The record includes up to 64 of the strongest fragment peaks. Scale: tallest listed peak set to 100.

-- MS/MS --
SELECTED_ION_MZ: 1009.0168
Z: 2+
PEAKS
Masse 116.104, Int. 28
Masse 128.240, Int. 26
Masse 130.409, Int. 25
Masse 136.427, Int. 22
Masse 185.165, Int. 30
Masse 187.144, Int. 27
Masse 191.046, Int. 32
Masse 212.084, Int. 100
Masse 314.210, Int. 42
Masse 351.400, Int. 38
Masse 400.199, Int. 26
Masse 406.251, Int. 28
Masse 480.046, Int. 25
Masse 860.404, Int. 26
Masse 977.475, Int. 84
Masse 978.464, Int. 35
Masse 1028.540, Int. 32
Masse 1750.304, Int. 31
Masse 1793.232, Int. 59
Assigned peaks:
977.48 → y11
314.21 → b3 +IVT
185.17 → a2
Proposed sequence: IVTLEGDVVNPGGSM[+15.9949]TGGAVK, probability 60%
Observed mass: 2016.019 Da

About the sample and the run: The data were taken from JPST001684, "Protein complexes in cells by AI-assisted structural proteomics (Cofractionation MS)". Taxon: Bacillus subtilis subsp. subtilis str. 168. Experimental condition: strain: 168. Proteolysis: trypsin. Mass spectrometer: Q Exactive.